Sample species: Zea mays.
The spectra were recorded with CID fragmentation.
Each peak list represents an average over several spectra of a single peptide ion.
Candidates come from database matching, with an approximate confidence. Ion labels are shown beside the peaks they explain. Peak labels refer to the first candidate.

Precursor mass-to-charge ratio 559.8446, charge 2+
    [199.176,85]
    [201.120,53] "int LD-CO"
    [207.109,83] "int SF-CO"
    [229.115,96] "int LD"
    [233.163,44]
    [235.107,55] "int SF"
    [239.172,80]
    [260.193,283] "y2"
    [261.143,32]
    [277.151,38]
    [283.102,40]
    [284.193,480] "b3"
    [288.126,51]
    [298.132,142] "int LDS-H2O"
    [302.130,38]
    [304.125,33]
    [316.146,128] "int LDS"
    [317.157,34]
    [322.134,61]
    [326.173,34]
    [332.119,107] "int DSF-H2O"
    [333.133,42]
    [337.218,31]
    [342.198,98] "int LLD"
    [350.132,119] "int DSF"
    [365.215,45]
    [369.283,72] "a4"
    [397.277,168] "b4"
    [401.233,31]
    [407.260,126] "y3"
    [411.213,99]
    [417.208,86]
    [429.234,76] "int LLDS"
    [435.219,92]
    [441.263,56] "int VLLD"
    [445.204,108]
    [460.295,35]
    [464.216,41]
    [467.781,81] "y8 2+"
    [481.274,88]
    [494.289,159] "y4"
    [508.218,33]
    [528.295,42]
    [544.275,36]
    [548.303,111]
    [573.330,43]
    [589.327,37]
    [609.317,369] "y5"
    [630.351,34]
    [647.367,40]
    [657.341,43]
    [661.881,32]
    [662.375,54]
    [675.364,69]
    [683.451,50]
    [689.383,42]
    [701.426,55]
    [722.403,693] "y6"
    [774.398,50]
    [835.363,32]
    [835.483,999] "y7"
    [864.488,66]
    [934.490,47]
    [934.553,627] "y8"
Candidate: ALVLLDSFLK
Est. probability: 99%
Modifications: none
Calculated monoisotopic mass: 1117.6747 Da
Bonds covered: 7 of 9